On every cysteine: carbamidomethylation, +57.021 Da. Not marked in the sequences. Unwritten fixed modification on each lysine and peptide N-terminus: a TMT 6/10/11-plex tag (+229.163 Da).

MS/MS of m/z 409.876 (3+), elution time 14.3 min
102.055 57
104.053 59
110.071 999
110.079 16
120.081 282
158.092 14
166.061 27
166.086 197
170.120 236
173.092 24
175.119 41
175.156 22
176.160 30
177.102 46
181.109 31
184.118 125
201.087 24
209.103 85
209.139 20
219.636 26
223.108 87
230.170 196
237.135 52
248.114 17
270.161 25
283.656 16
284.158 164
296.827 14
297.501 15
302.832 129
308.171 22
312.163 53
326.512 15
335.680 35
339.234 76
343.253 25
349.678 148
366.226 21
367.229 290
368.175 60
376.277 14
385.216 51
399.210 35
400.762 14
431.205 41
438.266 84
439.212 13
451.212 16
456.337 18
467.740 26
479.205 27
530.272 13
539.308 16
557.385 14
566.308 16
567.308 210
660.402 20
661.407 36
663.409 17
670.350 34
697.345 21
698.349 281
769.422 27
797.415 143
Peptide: HAEMVHAGF (99%)
Matched intensity: 79%
Bond coverage: 8 of 8
Order not shown by the fragments: none
Fragment annotation: {"imm(H)": 110.071, "b(1)": 367.229, "imm(F)": 120.081, "b(4)": 698.349, "b(3)": 567.308, "y(1)": 166.086, "cleaved tag": 230.170, "b(3)++": 284.158, "b(4)++": 349.678, "b(5)": 797.415, "b(1)++": 184.118, "y(2)": 223.108, "internal HA": 209.103, "b(2)": 438.266, "a(1)": 339.234, "internal MVH": 368.175, "imm(M)": 104.053, "imm(E)": 102.055, "internal VH": 237.135, "y(4)": 431.205, "b(5)++": 399.210, "a(4)": 670.350, "internal HA-CO": 181.109, "a(5)": 769.422, "b(2)++": 219.636, "b(6)++": 467.740, "internal AE": 201.087, "internal AE-CO": 173.092, "internal VHA": 308.171, "internal VH-CO": 209.139, "a(3)": 539.308, "internal MVHA": 439.212, "y(5)": 530.272}

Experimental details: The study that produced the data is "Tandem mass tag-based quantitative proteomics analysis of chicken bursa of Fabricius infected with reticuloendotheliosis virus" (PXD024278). The sample was obtained from Gallus gallus. The study examines how reticuloendotheliosis virus infection changes the proteome of the chicken bursa of Fabricius over time. Uninfected control chickens were compared with chickens 7, 14, 21 and 28 days after intraperitoneal infection, three chickens per group, using TMT labelling with all groups pooled in each multiplexed set. Conditions of this sample: strain: specific-pathogen-free chicken; material: bursa of Fabricius; fraction: 8. Cleaved with trypsin. The peptide ions were fragmented by HCD; the mass spectrometer was Q Exactive Plus.